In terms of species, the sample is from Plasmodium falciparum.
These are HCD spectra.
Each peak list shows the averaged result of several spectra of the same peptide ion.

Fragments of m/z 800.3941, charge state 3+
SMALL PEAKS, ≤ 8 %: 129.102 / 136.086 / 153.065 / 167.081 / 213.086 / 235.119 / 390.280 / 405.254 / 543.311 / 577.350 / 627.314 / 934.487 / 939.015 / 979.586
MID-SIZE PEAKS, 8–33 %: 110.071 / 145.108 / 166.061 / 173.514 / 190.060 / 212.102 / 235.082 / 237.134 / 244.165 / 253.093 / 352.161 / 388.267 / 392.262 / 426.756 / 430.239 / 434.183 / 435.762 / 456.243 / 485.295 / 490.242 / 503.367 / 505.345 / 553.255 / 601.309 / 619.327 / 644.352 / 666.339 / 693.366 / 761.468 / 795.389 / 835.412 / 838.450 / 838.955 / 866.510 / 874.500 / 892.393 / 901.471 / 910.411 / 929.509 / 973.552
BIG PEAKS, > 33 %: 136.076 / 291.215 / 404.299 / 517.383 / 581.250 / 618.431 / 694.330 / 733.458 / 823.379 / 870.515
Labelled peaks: y(1) 291.215, y(2) 404.299, y(3) 517.383, y(4) 618.431, y(5) 733.458, y(6) 870.515, y(6)++ 435.762, y(7)++ 485.295, b(2) 434.183, b(3) 581.250, b(4) 694.330, b(5) 823.379, b(6) 910.411, y(6)-H2O++ 426.756, b(6)-H2O 892.393, a(3) 553.255, a(4) 666.339, a(5) 795.389, int(VH) 237.134, int(HD) 253.093, int(DVH) 352.161, Imm-H 110.071, cleaved tag 145.108
Suggested sequence: [iTRAQ4plex]-EC[Carbamidomethyl]FIESFEEDVHDTILK[iTRAQ4plex]
Confidence: 0.99
PTMs: an iTRAQ 4-plex tag on the N-terminus, carbamidomethylation on C2 and an iTRAQ 4-plex tag on K17 | Calculated monoisotopic mass: 2398.1606 Da | Cleavages seen: 12 of 16 | Order not fixed by the main ion series: E1-C2, F7-D10